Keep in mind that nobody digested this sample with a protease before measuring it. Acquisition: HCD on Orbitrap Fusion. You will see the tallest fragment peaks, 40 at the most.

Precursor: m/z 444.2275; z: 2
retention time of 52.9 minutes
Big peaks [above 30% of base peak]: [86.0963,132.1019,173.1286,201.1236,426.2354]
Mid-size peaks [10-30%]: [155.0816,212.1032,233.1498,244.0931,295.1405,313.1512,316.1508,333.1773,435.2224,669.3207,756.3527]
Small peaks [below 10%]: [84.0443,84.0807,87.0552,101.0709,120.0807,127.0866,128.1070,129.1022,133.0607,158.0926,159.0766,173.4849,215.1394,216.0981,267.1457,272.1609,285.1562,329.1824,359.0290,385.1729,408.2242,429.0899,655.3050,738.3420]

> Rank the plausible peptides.
1) SLDQPGGTL	99%

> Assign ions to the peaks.
84.0443: immonium Q-NH3
86.0963: immonium L/I
101.0709: immonium Q
127.0866: internal PG-CO
132.1019: y1
155.0816: internal PG
159.0766: internal GT
173.1286: a2
201.1236: b2
212.1032: internal PGG
215.1394: y2-H2O
216.0981: internal GGT
233.1498: y2
244.0931: internal DQ
272.1609: y3-H2O
313.1512: internal PGGT
316.1508: b3
329.1824: y4-H2O
426.2354: y5-H2O
435.2224: precursor-H2O²⁺
655.3050: b7
669.3207: y7-H2O
738.3420: b8-H2O
756.3527: b8

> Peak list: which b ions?
b2, b3, b7 and b8.